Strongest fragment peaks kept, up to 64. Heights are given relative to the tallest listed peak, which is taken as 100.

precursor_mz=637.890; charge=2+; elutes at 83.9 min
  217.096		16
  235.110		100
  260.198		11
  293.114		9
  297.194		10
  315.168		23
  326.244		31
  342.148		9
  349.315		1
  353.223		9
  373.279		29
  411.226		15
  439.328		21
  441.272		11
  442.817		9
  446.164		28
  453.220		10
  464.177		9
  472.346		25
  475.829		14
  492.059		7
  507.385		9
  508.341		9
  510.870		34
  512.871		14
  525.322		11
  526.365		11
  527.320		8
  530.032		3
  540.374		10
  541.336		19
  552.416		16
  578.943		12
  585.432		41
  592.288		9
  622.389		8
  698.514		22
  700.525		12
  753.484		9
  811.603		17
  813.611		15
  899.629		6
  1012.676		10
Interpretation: DFNSLLLVLLK - 99%
Modifications: none | Intensity explained: 52% | Bonds covered: 7 of 10 | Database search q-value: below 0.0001 | Observed mass: 1273.765 Da | Order not shown by the fragments: D1-F2, N3-S4, L10-K11
Peak assignments:
* 235.11 = a2
* 585.43 = y5
* 326.24 = internal LLV
* 373.28 = y3
* 446.16 = b4-H2O
* 472.35 = y4
* 315.17 = internal NSL
* 698.51 = y6
* 439.33 = internal LLLV
* 811.60 = y7
* 260.20 = y2
* 1012.68 = y9
* 464.18 = b4

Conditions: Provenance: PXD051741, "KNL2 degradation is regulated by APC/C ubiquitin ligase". Sample: Arabidopsis thaliana. Recorded for this sample: extract: IgG bead affinity purification, in-gel tryptic digest. The proteins underwent trypsin digestion. Note that the instrument was maXis.